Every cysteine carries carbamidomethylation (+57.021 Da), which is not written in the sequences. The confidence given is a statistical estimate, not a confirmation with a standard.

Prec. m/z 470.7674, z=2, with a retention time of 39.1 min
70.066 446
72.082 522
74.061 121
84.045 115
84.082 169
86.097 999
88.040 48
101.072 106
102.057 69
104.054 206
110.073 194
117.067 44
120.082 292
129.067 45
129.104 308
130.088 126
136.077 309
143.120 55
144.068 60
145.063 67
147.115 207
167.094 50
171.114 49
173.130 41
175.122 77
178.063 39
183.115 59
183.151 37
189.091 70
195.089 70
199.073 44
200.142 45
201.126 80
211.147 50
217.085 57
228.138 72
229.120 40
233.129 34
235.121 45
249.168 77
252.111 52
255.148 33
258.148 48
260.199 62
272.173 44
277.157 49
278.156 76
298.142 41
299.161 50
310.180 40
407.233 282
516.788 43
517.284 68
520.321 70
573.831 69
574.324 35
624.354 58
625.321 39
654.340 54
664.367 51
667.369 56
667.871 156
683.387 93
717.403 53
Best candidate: SGLYLPYK
Confidence in the match: 99%
PTMs: none
Share of listed intensity explained: 45%
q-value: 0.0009
From protein: 5'-nucleotidase (NT5E, P21589)
Protein's organism: Homo sapiens
Peptide ends: one end was not made by the enzyme
Order taken from the database: S1-G2
Labelled peaks: 70.066 [imm(P)] | 84.082 [imm(K-NH3)] | 86.097 [imm(L/I)] | 117.067 [a2] | 129.104 [y1-H2O] | 130.088 [y1-NH3] | 136.077 [imm(Y)] | 145.063 [b2] | 147.115 [y1] | 258.148 [b3] | 310.180 [y2] | 407.233 [y3] | 520.321 [y4] | 683.387 [y5]

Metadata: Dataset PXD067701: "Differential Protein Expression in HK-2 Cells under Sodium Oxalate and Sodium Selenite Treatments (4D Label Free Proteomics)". Material from Homo sapiens was analysed. Recorded for this sample: strain: HK-2; material: cells; treatment: sodium oxalate. The digest was prepared with trypsin. Mass spectrometer Q Exactive, fragmentation HCD.